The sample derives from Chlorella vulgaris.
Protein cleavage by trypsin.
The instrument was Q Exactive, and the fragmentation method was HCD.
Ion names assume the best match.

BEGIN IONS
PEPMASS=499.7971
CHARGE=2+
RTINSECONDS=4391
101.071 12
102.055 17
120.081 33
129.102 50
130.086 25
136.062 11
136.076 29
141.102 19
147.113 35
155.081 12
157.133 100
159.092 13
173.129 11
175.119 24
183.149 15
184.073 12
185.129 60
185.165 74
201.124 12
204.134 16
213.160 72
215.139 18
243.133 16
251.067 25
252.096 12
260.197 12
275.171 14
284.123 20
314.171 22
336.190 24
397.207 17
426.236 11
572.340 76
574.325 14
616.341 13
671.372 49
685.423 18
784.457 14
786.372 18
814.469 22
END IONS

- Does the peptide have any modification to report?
  None.

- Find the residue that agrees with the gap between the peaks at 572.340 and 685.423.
  Gap: 113.083 | Match: leucine or isoleucine (L/I) | Residue mass: 113.084

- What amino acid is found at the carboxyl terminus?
  Lysine, i.e. K.

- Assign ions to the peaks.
  y1 +K at 147.113, y2 +L at 260.197, y6 at 572.340, y7 +L at 685.423, y8 +E at 814.469, b2 +AL at 185.129, b3 +E at 314.171, y1-H2O at 129.102, y1-NH3 at 130.086, a2 at 157.133, int ELPG at 397.207, int PGTGL at 426.236, imm. E at 102.055

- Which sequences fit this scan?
  1) ALELPGTGLK: 99%